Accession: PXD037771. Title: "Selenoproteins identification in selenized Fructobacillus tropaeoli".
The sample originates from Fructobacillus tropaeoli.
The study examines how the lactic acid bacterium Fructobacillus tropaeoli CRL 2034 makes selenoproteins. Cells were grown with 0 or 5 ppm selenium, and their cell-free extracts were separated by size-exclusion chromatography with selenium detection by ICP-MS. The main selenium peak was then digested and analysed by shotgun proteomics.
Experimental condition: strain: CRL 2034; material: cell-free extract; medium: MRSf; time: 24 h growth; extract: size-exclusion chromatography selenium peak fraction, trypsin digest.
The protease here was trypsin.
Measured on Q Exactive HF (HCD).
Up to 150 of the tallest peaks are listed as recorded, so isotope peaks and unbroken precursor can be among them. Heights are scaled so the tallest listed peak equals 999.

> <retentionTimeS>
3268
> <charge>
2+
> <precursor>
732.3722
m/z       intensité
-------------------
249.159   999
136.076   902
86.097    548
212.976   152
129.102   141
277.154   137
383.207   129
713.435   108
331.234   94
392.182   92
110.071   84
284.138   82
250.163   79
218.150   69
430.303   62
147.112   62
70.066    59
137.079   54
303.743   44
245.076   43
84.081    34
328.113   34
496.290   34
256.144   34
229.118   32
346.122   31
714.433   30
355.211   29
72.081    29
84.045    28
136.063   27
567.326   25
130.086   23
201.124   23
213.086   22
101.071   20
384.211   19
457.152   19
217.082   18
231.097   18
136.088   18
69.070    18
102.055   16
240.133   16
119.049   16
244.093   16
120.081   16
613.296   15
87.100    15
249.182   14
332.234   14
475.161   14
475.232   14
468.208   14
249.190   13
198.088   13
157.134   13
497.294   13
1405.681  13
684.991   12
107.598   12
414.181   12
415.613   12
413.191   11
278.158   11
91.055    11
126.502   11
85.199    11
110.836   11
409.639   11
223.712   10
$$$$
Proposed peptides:
1. YIDETEPWVLAK (near certain)
Molecular formula: C69H102N14O21 | Calculated mass: 1462.7344 Da | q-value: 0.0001 | Protein: Methionine--tRNA ligase (metG, A0A3F3HG39) | Protein positions: 435-446 | Taxon: Fructobacillus tropaeoli
Peak assignments: 147.11: y(1) | 218.15: y(2) | 331.23: y(3) | 430.30: y(4) | 713.44: y(6) | 277.15: b(2) | 392.18: b(3) | 129.10: y(1)-18 | 130.09: y(1)-17 | 201.12: y(2)-17 | 249.16: a(2) | 213.09: internal ET-18 | 217.08: internal DE-28 | 229.12: internal ID | 231.10: internal ET | 245.08: internal DE | 256.14: internal PW-28 | 284.14: internal PW | 328.11: internal DET-18 | 346.12: internal DET | 383.21: internal PWV | 496.29: internal PWVL | 567.33: internal PWVLA | 70.07: Imm-P | 72.08: Imm-V | 84.05: Imm-E-18 | 84.08: Imm-K-17 | 86.10: Imm-L/I | 102.06: Imm-E | 136.08: Imm-Y | 87.10: Imm-L/I 13C | 137.08: Imm-Y 13C | 250.16: a(2) 13C | 278.16: b(2) 13C | 384.21: internal PWV 13C | 497.29: internal PWVL 13C | 714.43: y(6) 13C